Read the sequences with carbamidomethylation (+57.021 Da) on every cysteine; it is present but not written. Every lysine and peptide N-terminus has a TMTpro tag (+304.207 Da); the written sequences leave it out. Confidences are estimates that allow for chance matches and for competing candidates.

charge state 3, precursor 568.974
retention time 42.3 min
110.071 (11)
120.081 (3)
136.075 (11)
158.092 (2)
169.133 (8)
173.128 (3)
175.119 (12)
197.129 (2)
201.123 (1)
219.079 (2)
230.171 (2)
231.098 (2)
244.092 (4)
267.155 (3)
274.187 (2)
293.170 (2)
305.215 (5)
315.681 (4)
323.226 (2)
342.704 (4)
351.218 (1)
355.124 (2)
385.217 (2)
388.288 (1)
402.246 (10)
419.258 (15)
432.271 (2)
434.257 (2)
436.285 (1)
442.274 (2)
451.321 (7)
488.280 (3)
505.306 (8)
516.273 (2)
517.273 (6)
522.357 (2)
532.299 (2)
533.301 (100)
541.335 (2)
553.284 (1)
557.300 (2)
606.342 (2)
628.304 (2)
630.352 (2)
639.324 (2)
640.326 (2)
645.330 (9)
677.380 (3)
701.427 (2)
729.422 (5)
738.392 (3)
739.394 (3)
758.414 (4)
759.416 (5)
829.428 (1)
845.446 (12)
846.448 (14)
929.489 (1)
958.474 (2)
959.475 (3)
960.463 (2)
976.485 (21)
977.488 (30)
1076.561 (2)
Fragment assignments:
- 175.119: y1
- 274.187: y2
- 402.246: y3
- 517.273: y4
- 645.330: y5
- 758.414: y6
- 845.446: y7
- 976.485: y8
- 419.258: b1
- 533.301: b2
- 630.352: b3
- 729.422: b4
- 158.092: y1-NH3
- 385.217: y3-NH3
- 628.304: y5-NH3
- 958.474: y8-H2O
- 516.273: b2-NH3
- 929.489: b6-H2O
- 505.306: a2
- 701.427: a4
- 169.133: internal PV-CO
- 173.128: internal SL-CO
- 197.129: internal PV
- 201.123: internal SL
- 219.079: internal MS
- 244.092: internal QD
- 305.215: whole tag
Peptide matches:
* NNPVMSLQDQVR [firm, 99%]
Modified residues: only the fixed ones
Calculated mass: 1703.8949 Da
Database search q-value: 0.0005
Taxon: Homo sapiens
Neutral mass: 1703.900 Da
Residues whose order the peaks leave open: none

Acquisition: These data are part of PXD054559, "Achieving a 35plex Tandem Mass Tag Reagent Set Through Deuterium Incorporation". Species sampled: Homo sapiens. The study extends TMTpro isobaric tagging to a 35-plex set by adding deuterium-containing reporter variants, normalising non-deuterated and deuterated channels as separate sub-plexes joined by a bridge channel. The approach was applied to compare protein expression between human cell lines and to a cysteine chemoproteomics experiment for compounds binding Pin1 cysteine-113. The sample: material: cells. The digestion used trypsin. Fragmented by HCD.